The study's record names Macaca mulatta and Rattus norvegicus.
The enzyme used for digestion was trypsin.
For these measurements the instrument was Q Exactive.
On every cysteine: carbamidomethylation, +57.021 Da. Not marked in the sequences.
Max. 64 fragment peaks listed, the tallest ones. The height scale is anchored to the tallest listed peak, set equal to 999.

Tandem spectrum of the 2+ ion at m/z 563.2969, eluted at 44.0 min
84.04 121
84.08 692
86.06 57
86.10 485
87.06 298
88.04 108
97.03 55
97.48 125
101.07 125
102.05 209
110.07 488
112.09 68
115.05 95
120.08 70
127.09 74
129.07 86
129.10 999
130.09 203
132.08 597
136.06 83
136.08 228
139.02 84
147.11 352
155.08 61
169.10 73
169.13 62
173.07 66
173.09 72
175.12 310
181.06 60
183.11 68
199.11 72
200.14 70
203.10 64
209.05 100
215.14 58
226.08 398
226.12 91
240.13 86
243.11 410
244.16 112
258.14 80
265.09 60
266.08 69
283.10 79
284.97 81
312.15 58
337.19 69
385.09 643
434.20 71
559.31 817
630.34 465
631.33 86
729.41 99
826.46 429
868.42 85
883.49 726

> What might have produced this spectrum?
{"NQGPVAPESVK": "99%"}

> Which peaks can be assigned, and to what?
147.11 -> y1, 559.31 -> y5, 630.34 -> y6, 729.41 -> y7, 826.46 -> y8, 883.49 -> y9, 243.11 -> b2, 129.10 -> y1-H2O, 130.09 -> y1-NH3, 226.08 -> b2-NH3, 283.10 -> b3-NH3, 87.06 -> a1, 84.04 -> immonium E-H2O, 84.08 -> immonium K-NH3, 101.07 -> immonium Q, 102.05 -> immonium E

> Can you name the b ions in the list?
b2.

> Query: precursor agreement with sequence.
From the calculated m/z, 563.2986, an error of -3.0 ppm follows.

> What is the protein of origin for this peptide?
Microtubule associated protein 6 (MAP6, A0A5F8AFI8, Macaca mulatta), residues 683 to 693; it is shared, with other genes numbering 1.